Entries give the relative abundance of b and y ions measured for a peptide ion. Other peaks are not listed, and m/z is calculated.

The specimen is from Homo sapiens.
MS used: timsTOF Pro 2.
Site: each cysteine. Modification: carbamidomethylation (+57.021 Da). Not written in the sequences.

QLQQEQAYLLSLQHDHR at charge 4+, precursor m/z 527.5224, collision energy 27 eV
242.150, 398 = b2
312.178, 811 = y2
370.208, 165 = b3
403.207, 346 = y6(2+)
427.205, 83 = y3
446.723, 188 = y7(2+)
498.267, 248 = b4
503.265, 481 = y8(2+)
559.807, 999 = y9(2+)
564.264, 173 = y4
627.310, 390 = b5
641.339, 210 = y10(2+)
676.857, 443 = y11(2+)
692.322, 353 = y5
755.368, 98 = b6
805.406, 173 = y6
826.405, 300 = b7
892.438, 165 = y7
1005.522, 240 = y8

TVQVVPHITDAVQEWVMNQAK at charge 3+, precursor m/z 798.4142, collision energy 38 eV
329.182, 776 = b3
428.250, 494 = b4
460.251, 411 = y4
527.319, 729 = b5
581.317, 517 = b11(2+)
591.292, 987 = y5
624.372, 129 = b6
690.360, 259 = y6
874.515, 411 = b8
876.440, 681 = y7
933.962, 270 = y16(2+)
983.496, 999 = y17(2+)
1005.482, 317 = y8
1033.030, 646 = y18(2+)
1088.546, 799 = b19(2+)
1090.589, 141 = b10
1097.060, 576 = y19(2+)
1133.541, 494 = y9
1161.626, 141 = b11
1260.695, 141 = b12
1388.753, 329 = b13
1632.805, 635 = y14

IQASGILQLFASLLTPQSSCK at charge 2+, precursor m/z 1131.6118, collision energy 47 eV
400.219, 141 = b4
570.325, 943 = b6
683.409, 338 = b7
706.319, 999 = y6
807.367, 338 = y7
811.467, 422 = b8
920.451, 155 = y8
924.551, 141 = b9
1033.535, 141 = y9
1142.657, 520 = b11
1191.604, 703 = y11
1338.672, 295 = y12
1451.756, 352 = y13
1556.905, 703 = b15

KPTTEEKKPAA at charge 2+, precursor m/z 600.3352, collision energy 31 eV
258.145, 440 = y3
327.203, 110 = b3
386.240, 466 = y4
514.335, 483 = y5
557.293, 356 = b5
643.377, 406 = y6
686.336, 356 = b6
772.420, 381 = y7
814.430, 381 = b7
873.468, 229 = y8
942.525, 999 = b8
974.515, 186 = y9
1071.568, 195 = y10

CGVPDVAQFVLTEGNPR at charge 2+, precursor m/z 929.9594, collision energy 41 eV
218.059, 230 = b2
272.172, 679 = y2
317.128, 509 = b3
386.215, 100 = y3
443.236, 350 = y4
529.208, 430 = b5
572.279, 140 = y5
628.276, 480 = b6
673.326, 939 = y6
699.313, 210 = b7
786.410, 999 = y7
827.372, 120 = b8
885.479, 110 = y8
1032.547, 490 = y9
1073.508, 110 = b10
1160.606, 110 = y10
1186.593, 280 = b11
1231.643, 430 = y11
1330.711, 559 = y12
1542.791, 410 = y14

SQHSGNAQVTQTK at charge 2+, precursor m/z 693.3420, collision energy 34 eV
248.160, 999 = y2
353.157, 265 = b3
376.219, 301 = y3
440.189, 530 = b4
477.267, 566 = y4
576.335, 987 = y5
611.253, 470 = b6
682.290, 650 = b7
704.394, 578 = y6
775.431, 132 = y7
810.349, 120 = b8
909.417, 855 = b9
946.495, 253 = y9
1010.465, 361 = b10
1033.527, 578 = y10
1138.524, 253 = b11
1170.586, 349 = y11
1239.571, 337 = b12

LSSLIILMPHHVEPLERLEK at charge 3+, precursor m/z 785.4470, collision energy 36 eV
276.155, 63 = y2
288.155, 274 = b3
401.239, 342 = b4
442.764, 325 = y7(2+)
514.324, 599 = b5
545.341, 297 = y4
625.349, 400 = y10(2+)
627.408, 126 = b6
671.389, 120 = b12(2+)
674.383, 303 = y5
693.878, 502 = y11(2+)
735.911, 205 = b13(2+)
740.492, 194 = b7
742.404, 440 = y12(2+)
807.925, 377 = y13(2+)
864.467, 217 = y14(2+)
871.532, 240 = b8
884.520, 291 = y7
921.009, 999 = y15(2+)
977.551, 588 = y16(2+)
1013.563, 217 = y8
1034.093, 263 = y17(2+)
1077.609, 63 = y18(2+)
1105.644, 68 = b10
1112.631, 348 = y9
1121.125, 131 = y19(2+)
1249.690, 268 = y10
1341.771, 160 = b12
1386.749, 57 = y11
1483.802, 245 = y12

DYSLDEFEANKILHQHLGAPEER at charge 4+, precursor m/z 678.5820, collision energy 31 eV
279.098, 100 = b2
304.162, 370 = y2
366.130, 100 = b3
454.733, 999 = y8(2+)
518.762, 440 = y9(2+)
530.257, 320 = y4
587.292, 250 = y10(2+)
594.241, 100 = b5
601.294, 430 = y5
643.834, 210 = y11(2+)
658.315, 400 = y6
700.376, 100 = y12(2+)
723.283, 500 = b6
771.400, 370 = y7
821.445, 230 = y14(2+)
856.963, 460 = y15(2+)
908.458, 290 = y8
921.484, 430 = y16(2+)
995.019, 100 = y17(2+)
1036.517, 340 = y9
1059.540, 959 = y18(2+)
1117.053, 360 = y19(2+)
1425.653, 100 = b12

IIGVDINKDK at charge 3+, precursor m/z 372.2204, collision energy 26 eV
366.698, 566 = y6(2+)
390.235, 599 = y3
504.278, 999 = y4
617.362, 555 = y5
732.389, 244 = y6
888.479, 311 = y8

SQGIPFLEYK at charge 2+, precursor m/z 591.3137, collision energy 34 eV
216.098, 508 = b2
273.119, 622 = b3
310.176, 188 = y2
386.203, 82 = b4
439.219, 491 = y3
552.303, 369 = y4
796.424, 999 = y6
966.529, 328 = y8